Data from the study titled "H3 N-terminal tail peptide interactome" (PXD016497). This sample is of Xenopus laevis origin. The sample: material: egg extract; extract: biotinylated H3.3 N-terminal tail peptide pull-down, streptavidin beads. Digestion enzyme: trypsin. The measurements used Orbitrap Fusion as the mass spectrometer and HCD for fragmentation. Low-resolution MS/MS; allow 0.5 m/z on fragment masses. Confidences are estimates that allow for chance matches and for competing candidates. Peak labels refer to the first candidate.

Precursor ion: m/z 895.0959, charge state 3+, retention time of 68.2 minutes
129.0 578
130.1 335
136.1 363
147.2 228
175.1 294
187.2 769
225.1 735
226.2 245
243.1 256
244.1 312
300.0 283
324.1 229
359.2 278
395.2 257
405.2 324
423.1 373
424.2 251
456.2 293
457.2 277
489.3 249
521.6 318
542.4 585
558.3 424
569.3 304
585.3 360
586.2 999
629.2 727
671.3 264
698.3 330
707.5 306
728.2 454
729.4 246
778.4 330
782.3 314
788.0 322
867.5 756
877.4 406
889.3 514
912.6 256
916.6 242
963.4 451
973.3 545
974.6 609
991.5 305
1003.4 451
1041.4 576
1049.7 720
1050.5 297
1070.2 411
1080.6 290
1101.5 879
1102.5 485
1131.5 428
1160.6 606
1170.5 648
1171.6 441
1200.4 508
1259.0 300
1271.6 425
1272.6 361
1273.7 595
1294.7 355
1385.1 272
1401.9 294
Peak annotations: immonium Y = 136.1; y1 = 175.1; b2 = 225.1; b3 = 324.1; a4 = 395.2; y3 = 405.2; b4 = 423.1; y4 = 542.4; b5 = 586.2; y5 = 629.2; y6 = 728.2; y6 M+1 = 729.4; precursor-H2O+++ = 889.3; b8 = 912.6; y8 = 973.3; b9 = 1041.4; y18++ = 1049.7; y9 = 1101.5; y9 M+1 = 1102.5; b10 = 1170.5; b10 M+1 = 1171.6; y10 = 1200.4; y11 = 1271.6; y11 M+1 = 1272.6; y22++ = 1273.7
Plausible peptides:
#1 HSVVYPTQEELEAVQNMVSHTER	firm
Mods: none
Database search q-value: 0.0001